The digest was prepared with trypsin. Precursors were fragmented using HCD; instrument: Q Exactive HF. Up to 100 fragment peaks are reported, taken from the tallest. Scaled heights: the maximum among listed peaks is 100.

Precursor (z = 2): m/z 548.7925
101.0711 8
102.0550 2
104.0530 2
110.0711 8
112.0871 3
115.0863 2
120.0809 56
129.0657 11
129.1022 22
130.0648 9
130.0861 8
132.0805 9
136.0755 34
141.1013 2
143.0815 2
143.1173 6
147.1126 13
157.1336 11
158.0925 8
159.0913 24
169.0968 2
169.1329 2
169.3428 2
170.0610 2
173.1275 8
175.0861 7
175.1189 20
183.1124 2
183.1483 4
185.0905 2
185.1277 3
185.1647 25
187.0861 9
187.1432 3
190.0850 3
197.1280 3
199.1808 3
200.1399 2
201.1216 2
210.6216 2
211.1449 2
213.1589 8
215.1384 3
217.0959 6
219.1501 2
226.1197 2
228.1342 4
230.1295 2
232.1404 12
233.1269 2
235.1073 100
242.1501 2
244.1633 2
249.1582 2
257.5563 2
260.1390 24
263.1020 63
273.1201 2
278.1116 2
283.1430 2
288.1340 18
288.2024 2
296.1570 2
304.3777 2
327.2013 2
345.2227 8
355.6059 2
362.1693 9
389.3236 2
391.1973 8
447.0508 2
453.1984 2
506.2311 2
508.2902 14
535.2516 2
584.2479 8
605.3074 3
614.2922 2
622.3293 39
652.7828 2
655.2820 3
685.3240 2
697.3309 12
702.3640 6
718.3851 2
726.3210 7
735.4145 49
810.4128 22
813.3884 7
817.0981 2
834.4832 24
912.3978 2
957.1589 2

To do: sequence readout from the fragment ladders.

Precursor (2+) at m/z 548.7925: neutral mass 1095.570 Da.

y ladder from the C-terminus, baseline water + proton = 19.018:
y1 175.1189: +156.1011 = R
y2 232.1404: +57.0215 = G
y3 345.2227: +113.0823 = L/I
y4 508.2902: +163.0675 = Y
y5 622.3293: +114.0391 = N
y6 735.4145: +113.0852 = L/I
y7 834.4832: +99.0687 = V
Taking the last y ion from MH+ leaves 262.09 = a gap that may be D + F, or M + M (this step gives no order)

b-ion series, N-terminus onward, starting at 1.007 (a proton):
b2 263.1020: +262.0947 = a gap that may be D + F, or M + M (this step gives no order)
b3 362.1693: +99.0673 = V

From these steps alone: [262.0947]VLNYLGR. L = Leu or Ile.

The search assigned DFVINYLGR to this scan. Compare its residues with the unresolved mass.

Gap 262.0947 -> DF (262.095)
Calculated mass 1095.571 Da; observed 1095.570 Da.

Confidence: 99%
Peak identities: 112.0871 is immonium R-NH3 | 120.0809 is immonium F | 136.0755 is immonium Y | 158.0925 is y1-NH3+ | 175.1189 is y1+ | 185.1647 is internal-VI-CO | 200.1399 is internal-IN-CO | 213.1589 is internal-VI | 228.1342 is internal-IN | 232.1404 is y2+ | 235.1073 is a2+ | 263.1020 is b2+ | 278.1116 is internal-NY | 327.2013 is internal-VIN | 345.2227 is y3+ | 362.1693 is b3+ | 391.1973 is internal-INY | 508.2902 is y4+ | 605.3074 is y5-NH3+ | 622.3293 is y5+ | 718.3851 is y6-NH3+ | 735.4145 is y6+ | 834.4832 is y7+